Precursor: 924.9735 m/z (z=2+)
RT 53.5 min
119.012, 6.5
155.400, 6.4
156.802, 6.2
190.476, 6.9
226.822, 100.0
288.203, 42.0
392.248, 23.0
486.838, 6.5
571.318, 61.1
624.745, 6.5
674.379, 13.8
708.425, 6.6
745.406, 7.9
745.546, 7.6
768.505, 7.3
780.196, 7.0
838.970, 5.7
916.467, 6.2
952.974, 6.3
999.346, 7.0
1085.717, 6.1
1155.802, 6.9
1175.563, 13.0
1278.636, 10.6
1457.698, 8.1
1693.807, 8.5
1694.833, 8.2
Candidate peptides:
* [TMTpro]-SPANPYAGTDPADLR (0.90)
Molecular formula: C74[13C]7H126N20[15N]2O27
Monoisotopic mass: 1847.9338 Da
Backbone bonds with an ion: 4 of 14
Stretches of unproven order: P2-N4, P5-D10, P11-D13, L14-R15
Assignments:
571.318,y5
288.203,y2
392.248,b1
674.379,b4
1175.563,y11
1278.636,b10
1457.698,y14
916.467,p-NH3++

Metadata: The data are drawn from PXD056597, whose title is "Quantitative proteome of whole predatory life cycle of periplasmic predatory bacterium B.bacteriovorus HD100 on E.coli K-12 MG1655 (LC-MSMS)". Source organism: Bdellovibrio bacteriovorus HD100. The sample: strain: HD100 and K-12 MG1655; material: cell pellet; genotype: wild type; medium: Ca/HEPES buffer. Proteolysis was carried out with trypsin. Instrument used: Orbitrap Fusion Lumos.